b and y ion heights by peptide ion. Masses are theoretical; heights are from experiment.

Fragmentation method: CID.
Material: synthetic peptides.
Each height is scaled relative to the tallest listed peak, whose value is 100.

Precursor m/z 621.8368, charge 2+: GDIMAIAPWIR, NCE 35
286.140 6.00 b3+
288.203 1.00 y2+
417.180 6.00 b4+
474.282 2.00 y3+
479.271 3.00 y8++
488.217 32.01 b5+
535.813 2.00 y9++
571.335 100.00 y4+
593.326 3.00 y10++
601.301 64.01 b6+
642.372 91.02 y5+
672.339 79.00 b7+
755.456 49.00 y6+
769.391 1.00 b8+
826.493 26.00 y7+
955.471 1.00 b9+
957.534 8.00 y8+
1068.555 6.00 b10+

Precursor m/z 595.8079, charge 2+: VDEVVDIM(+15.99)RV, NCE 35
215.103 12.00 b2+
274.187 10.00 y2+
344.145 35.01 b3+
374.705 2.00 y6++
421.223 29.00 y3+
443.214 54.00 b4+
488.760 10.00 y8++
534.307 22.00 y4+
537.268 64.01 b9++
542.282 33.01 b5+
546.274 6.00 y9++
649.334 91.99 y5+
657.309 10.00 b6+
748.402 100.00 y6+
770.393 12.00 b7+
847.471 20.00 y7+
917.428 6.00 b8+
976.513 11.00 y8+
1073.530 1.00 b9+
1091.540 3.00 y9+

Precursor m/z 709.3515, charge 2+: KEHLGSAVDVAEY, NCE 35
311.124 3.00 y2+
382.161 4.00 y3+
395.204 2.00 b3+
469.241 6.00 b9++
481.229 3.00 y4+
508.288 6.00 b4+
518.775 9.00 b10++
554.293 22.00 b11++
565.309 3.00 b5+
596.256 5.00 y5+
618.815 100.00 b12++
652.341 4.00 b6+
695.325 3.00 y6+
723.378 4.00 b7+
766.362 1.00 y7+
822.447 16.00 b8+
853.394 1.00 y8+
910.415 4.00 y9+
937.474 18.01 b9+
1023.499 3.00 y10+
1036.542 28.00 b10+
1107.579 25.00 b11+
1160.558 2.00 y11+
1236.622 4.00 b12+
1289.601 1.00 y12+

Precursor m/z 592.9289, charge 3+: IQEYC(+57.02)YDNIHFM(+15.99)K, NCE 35
242.150 10.00 b2+
371.193 4.00 b3+
403.205 2.00 y6++
441.217 2.00 y3+
460.718 1.00 y7++
542.250 2.00 y8++
578.276 4.00 y4+
622.265 4.00 y9++
703.797 21.00 y10++
768.318 100.00 y11++
805.403 1.00 y6+
815.837 1.00 b12++
832.348 12.00 y12++
1083.493 1.00 y8+